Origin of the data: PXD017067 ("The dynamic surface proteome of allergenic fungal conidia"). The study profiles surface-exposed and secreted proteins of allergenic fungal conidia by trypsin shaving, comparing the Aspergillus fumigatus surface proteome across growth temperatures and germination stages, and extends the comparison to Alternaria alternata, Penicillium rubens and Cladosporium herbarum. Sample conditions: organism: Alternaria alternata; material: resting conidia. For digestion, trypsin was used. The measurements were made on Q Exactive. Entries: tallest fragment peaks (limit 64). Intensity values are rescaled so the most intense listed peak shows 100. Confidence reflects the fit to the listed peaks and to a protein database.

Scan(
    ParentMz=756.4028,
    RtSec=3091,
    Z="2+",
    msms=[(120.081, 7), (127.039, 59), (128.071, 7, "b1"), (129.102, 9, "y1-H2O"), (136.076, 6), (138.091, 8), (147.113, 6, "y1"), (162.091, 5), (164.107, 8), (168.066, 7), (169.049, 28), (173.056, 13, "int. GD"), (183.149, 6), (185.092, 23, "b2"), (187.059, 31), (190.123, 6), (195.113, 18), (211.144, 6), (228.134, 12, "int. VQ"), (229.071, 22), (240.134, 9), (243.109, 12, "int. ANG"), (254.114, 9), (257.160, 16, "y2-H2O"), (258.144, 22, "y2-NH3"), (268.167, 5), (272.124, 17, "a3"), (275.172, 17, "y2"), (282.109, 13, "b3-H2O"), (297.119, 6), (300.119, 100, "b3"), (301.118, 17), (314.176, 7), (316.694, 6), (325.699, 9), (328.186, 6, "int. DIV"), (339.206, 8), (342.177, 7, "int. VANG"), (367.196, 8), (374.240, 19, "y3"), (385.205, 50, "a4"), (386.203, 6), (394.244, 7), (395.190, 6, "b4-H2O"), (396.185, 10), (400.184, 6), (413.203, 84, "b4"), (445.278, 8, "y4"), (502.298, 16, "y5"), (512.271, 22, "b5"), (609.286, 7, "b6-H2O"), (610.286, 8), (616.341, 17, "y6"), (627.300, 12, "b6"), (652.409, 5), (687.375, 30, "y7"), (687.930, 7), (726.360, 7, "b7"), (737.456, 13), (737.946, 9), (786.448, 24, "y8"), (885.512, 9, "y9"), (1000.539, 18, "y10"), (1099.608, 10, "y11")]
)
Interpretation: [Formyl]-VGDIVDVVANGAVQK
Probability correct: 0.85
Not ruled out: -
PTMs: formylation on the N-terminus | Calculated monoisotopic mass: 1510.7991 Da | Mass error: -5.3 ppm | Intensity explained: 62% | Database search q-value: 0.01 | Precursor neutral mass: 1510.791 Da